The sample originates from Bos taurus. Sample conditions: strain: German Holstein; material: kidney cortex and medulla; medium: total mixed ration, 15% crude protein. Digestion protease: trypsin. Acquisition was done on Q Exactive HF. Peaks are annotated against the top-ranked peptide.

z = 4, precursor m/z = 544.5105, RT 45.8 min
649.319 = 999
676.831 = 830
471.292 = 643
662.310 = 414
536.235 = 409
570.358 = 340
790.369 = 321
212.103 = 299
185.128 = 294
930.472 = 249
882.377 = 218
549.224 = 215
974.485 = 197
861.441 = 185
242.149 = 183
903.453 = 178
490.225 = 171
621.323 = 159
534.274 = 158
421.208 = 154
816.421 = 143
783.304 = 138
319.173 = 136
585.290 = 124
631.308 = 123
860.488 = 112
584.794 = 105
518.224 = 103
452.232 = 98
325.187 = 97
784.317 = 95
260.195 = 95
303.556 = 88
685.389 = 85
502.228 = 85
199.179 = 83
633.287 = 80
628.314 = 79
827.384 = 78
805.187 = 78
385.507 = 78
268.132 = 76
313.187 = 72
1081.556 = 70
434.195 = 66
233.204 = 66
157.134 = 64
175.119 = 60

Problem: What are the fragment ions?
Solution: 260.195 [y2 +IK], 471.292 [y4 +PN], 570.358 [y5 +V], 685.389 [y6 +D], 816.421 [y7 +M], 930.472 [y8 +N], 534.274 [y9^2 +H], 584.794 [y10^2 +T], 628.314 [y11^2 +S], 676.831 [y12^2 +P], 421.208 [b3 +KYE], 536.235 [b4 +D], 649.319 [b5 +I], 518.224 [b4-H2O], 631.308 [b5-H2O], 621.323 [a5], 212.103 [internal PN], 325.187 [internal PNI]

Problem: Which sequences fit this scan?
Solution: KYEDIC(+71.04)PSTHNMDVPNIK - 99%
Probable second peptide in the scan: IALQLDDGSR (2+), giving 175.119 [y1], 185.128 [b2], 319.173 [y3], 549.224 [y5], 662.310 [y6], 790.369 [y7], 903.453 [y8], 974.485 [y9]